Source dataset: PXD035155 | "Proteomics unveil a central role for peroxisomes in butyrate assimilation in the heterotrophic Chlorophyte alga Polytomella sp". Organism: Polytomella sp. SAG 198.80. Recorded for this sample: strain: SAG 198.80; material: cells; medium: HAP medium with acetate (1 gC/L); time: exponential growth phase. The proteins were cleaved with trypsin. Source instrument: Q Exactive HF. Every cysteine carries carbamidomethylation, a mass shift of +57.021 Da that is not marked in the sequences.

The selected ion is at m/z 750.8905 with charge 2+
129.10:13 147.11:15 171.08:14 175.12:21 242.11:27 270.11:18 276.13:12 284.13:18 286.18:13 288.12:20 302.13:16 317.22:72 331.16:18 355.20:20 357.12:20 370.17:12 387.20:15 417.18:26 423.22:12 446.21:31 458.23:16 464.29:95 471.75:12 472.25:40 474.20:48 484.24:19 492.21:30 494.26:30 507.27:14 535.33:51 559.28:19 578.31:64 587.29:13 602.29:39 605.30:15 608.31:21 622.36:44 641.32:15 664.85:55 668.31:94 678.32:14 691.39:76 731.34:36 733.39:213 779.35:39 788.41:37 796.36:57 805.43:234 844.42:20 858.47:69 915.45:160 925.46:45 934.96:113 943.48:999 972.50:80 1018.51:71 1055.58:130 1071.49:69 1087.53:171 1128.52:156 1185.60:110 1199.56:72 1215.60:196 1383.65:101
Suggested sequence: TALCIHNIAFQGR, probability 0.99
Modifications: only the fixed ones; Molecular formula: C65H105N21O18S; Calculated mass: 1499.7667 Da; Explained intensity: 22%; Cleavages seen: 9 of 12; Residues the ladder does not order: T1-A2, F10-G12
Assignments:
175.12,y1
286.18,b3
446.21,b4
471.75,y8++
507.27,y4
559.28,b5
578.31,y5
608.31,y10++
664.85,y11++
691.39,y6
788.41,y7-NH3
805.43,y7
925.46,y8-NH3
1055.58,y9
1215.60,y10